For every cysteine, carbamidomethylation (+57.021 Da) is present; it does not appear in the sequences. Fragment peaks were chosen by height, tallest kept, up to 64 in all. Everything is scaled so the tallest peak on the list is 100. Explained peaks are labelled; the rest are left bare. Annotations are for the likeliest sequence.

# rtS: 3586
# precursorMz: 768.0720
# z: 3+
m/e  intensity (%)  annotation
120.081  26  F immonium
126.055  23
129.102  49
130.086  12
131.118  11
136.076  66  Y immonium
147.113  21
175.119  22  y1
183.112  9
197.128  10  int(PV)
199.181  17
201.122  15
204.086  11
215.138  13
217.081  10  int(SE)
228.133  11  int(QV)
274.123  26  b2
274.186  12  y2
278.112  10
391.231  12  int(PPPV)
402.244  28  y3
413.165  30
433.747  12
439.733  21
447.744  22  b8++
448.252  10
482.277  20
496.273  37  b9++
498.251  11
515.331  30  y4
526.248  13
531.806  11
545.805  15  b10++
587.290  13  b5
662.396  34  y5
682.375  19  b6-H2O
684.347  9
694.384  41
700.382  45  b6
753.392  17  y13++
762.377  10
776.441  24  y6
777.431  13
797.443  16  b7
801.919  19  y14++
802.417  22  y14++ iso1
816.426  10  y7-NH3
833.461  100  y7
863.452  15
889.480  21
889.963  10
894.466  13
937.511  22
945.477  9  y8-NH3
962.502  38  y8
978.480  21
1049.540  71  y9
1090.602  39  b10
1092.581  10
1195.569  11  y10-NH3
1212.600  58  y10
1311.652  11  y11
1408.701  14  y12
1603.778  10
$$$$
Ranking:
- ICGQKLPPPVYSEGNFIQVR - 70%
- LCGQKLPPPVYSEGNFIQVR - 30%
Neutral mass: 2301.194 Da

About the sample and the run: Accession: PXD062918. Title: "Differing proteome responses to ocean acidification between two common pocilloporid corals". Sample source (organism): Stylophora pistillata. Proteins were proteolysed with trypsin. The fragments were produced by HCD.